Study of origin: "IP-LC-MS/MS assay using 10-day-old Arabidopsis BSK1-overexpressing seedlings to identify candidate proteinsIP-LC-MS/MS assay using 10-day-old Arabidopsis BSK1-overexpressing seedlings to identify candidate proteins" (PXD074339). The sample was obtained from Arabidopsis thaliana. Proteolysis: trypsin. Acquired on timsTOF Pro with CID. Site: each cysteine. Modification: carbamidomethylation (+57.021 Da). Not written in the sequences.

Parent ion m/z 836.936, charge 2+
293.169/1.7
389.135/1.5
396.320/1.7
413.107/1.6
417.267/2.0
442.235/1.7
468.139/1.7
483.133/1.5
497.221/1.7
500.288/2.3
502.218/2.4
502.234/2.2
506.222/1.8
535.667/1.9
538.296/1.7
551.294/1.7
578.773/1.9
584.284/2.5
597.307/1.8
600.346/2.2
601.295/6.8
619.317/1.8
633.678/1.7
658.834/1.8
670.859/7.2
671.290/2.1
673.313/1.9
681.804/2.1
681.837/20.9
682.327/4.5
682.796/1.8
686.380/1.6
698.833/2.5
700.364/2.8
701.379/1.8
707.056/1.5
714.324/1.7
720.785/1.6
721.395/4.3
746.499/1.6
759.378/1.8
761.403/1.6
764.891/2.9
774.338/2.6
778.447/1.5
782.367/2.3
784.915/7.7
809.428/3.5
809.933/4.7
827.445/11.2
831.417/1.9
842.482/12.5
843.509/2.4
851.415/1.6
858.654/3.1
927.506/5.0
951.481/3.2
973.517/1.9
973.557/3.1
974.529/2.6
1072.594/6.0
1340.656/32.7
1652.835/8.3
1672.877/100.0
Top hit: EGDSLVVMPNKEQVK
Probability correct: 0.90
Theoretical neutral mass: 1671.8502 Da; Intensity explained: 41%; Backbone bonds with an ion: 6 of 14; Measured neutral mass: 1671.857 Da; Order not shown by the fragments: E1-D3, P9-K15
Peak assignments:
293.169/1.7 unassigned
389.135/1.5 b4
396.320/1.7 unassigned
413.107/1.6 unassigned
417.267/2.0 unassigned
442.235/1.7 unassigned
468.139/1.7 unassigned
483.133/1.5 unassigned
497.221/1.7 unassigned
500.288/2.3 unassigned
502.218/2.4 b5
502.234/2.2 unassigned
506.222/1.8 unassigned
535.667/1.9 unassigned
538.296/1.7 unassigned
551.294/1.7 unassigned
578.773/1.9 unassigned
584.284/2.5 unassigned
597.307/1.8 unassigned
600.346/2.2 unassigned
601.295/6.8 b6
619.317/1.8 unassigned
633.678/1.7 unassigned
658.834/1.8 unassigned
670.859/7.2 unassigned
671.290/2.1 unassigned
673.313/1.9 unassigned
681.804/2.1 unassigned
681.837/20.9 unassigned
682.327/4.5 unassigned
682.796/1.8 unassigned
686.380/1.6 y12++
698.833/2.5 unassigned
700.364/2.8 b7
701.379/1.8 unassigned
707.056/1.5 unassigned
714.324/1.7 unassigned
720.785/1.6 unassigned
721.395/4.3 unassigned
746.499/1.6 unassigned
759.378/1.8 unassigned
761.403/1.6 unassigned
764.891/2.9 unassigned
774.338/2.6 unassigned
778.447/1.5 unassigned
782.367/2.3 unassigned
784.915/7.7 unassigned
809.428/3.5 unassigned
809.933/4.7 unassigned
827.445/11.2 unassigned
831.417/1.9 b8
842.482/12.5 y7
843.509/2.4 unassigned
851.415/1.6 unassigned
858.654/3.1 unassigned
927.506/5.0 unassigned
951.481/3.2 unassigned
973.517/1.9 y8
973.557/3.1 unassigned
974.529/2.6 unassigned
1072.594/6.0 y9
1340.656/32.7 unassigned
1652.835/8.3 unassigned
1672.877/100.0 prec